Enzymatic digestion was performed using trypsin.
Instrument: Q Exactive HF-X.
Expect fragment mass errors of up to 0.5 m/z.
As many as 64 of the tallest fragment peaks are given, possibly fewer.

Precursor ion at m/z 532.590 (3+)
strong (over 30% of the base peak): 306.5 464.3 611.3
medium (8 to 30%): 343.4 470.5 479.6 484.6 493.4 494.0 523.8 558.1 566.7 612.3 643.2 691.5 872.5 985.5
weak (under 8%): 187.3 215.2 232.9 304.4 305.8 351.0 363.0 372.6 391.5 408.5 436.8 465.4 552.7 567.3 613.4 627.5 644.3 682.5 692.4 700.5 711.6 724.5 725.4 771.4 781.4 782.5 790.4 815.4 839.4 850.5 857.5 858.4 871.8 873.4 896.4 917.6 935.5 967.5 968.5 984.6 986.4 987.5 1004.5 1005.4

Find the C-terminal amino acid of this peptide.
Arginine, R.

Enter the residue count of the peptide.
Peptide length = 13 residues.

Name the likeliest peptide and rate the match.
TLKPEMDGLFC(+57.02)ER
Confidence in the match: confident, 99%

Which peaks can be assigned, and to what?
a2: 187.3
b2: 215.2
y2: 304.4
y4^2+: 306.5
b3: 343.4
y6^2+: 391.5
b7^2+: 408.5
b8^2+: 436.8
y3: 464.3
y3 isotope: 465.4
b9-H2O^2+: 484.6
b9^2+: 493.4
b10-H2O^2+: 558.1
b10^2+: 566.7
y4: 611.3
y4 isotope: 612.3
y10^2+: 627.5
y11^2+: 691.5
b6: 700.5
b12^2+: 711.6
y5: 724.5
y5 isotope: 725.4
y6: 781.4
y6 isotope: 782.5
b7: 815.4
b8: 872.5
b8 isotope: 873.4
y7: 896.4
b9: 985.5
b9 isotope: 986.4

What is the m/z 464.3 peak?
m/z 464.3 is labelled y3, which refers to the last 3 residues (CER), charge 1+.

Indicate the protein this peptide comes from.
DNA-directed RNA polymerase subunit gamma (rpoC1, Q55085, Picosynechococcus sp.), residues 49 to 61; number of other genes with the same peptide: 1.

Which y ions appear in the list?
y2, y3, y4, y5, y6, y7, y10 and y11.